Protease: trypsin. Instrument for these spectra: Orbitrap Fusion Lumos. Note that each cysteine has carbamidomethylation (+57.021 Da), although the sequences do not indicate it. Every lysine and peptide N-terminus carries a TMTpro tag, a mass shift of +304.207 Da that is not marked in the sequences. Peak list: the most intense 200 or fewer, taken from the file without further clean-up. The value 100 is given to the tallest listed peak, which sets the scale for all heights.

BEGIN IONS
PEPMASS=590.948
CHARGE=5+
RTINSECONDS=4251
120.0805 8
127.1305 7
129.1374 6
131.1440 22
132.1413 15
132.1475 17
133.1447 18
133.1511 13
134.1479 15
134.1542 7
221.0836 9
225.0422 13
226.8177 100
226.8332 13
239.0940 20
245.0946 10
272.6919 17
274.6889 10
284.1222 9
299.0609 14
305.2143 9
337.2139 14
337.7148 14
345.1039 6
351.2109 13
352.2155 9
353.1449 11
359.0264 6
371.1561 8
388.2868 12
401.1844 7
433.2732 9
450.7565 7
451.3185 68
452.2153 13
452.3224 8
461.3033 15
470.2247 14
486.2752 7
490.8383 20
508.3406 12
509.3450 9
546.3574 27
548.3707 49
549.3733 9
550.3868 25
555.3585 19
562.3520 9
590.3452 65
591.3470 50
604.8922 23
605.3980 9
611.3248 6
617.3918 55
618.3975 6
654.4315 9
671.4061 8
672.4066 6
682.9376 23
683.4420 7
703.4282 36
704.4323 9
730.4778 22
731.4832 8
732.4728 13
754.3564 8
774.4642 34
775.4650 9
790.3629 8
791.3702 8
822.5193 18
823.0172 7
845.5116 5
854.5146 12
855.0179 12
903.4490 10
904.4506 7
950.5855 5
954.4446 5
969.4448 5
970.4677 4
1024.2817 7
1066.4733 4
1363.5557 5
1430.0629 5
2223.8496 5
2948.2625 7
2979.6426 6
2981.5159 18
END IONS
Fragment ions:
y(1)	451.3185
y(2)	548.3707
b(4)	703.4282
b(5)	774.4642
y(4)-H2O++	546.3574
y(7)++	682.9376
y(5)++	604.8922
reporter	131.1440
y(3)++	490.8383
y(4)++	555.3585
reporter	133.1447
y(10)-CH4SO++	822.5193
reporter	132.1475
reporter	132.1413
b(2)	461.3033
reporter	134.1479
int PGESV	470.2247
y(8)++	732.4728
reporter	133.1511
y(10)++ 13C	855.0179
y(10)++	854.5146
y(2)++	274.6889
whole tag	305.2143
b(4) 13C	704.4323
y(5)++ 13C	605.3980
int PGE	284.1222
y(2) 13C	549.3733
b(5) 13C	775.4650
a(3)	562.3520
y(6)++	654.4315
int PGES	371.1561
y(1) 13C	452.3224
reporter	127.1305
y(7)++ 13C	683.4420
y(10)-CH4SO++ 13C	823.0172
int PM(ox)VG	401.1844
reporter	134.1542
reporter	129.1374
y(10)-H2O++	845.5116
Candidate: GVELAPGESVPM(ox)VGVVEKPK
Probability: 99%
Lower-ranked matches: nothing close
Modifications: oxidation on M12; Share of listed intensity explained: 47%; Measured neutral mass: 2949.704 Da